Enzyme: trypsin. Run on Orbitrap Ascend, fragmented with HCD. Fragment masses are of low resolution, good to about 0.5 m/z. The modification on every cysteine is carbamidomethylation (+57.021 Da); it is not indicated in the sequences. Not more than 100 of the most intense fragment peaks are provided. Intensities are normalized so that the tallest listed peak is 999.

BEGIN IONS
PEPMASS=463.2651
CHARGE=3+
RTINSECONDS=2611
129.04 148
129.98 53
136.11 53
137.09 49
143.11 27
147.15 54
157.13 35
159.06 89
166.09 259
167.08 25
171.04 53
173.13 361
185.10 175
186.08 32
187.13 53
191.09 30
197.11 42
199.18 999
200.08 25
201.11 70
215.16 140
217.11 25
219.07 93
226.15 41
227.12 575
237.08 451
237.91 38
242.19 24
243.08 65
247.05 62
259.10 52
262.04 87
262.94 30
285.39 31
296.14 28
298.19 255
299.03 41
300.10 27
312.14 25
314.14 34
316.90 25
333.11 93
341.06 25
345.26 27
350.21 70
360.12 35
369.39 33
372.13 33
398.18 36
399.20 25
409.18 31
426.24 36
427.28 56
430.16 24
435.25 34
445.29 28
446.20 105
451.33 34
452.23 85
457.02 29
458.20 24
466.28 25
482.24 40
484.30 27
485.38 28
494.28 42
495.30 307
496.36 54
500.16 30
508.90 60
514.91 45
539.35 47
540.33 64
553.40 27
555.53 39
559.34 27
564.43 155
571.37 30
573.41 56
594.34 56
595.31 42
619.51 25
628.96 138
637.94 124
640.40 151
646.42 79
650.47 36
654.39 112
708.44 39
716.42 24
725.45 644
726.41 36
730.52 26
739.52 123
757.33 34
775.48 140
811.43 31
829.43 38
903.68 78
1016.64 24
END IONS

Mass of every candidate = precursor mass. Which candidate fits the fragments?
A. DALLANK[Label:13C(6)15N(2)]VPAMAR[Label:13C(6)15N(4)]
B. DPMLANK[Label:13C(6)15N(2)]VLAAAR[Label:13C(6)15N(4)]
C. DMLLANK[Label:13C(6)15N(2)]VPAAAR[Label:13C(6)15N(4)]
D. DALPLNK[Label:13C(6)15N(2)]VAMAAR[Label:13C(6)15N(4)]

Final answer: C, DMLLANK[Label:13C(6)15N(2)]VPAAAR[Label:13C(6)15N(4)]. Compare the matched b and y ions: 9 for A, 7 for B, 12 for C and 8 for D.

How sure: 0.95
Assigned peaks: 129.04 y2++, 185.10 y1, 219.07 a2, 237.08 b4++, 247.05 b2, 360.12 b3, 495.30 y5, 496.36 y5 isotope, 594.34 y6, 640.40 b6-H2O, 730.52 y7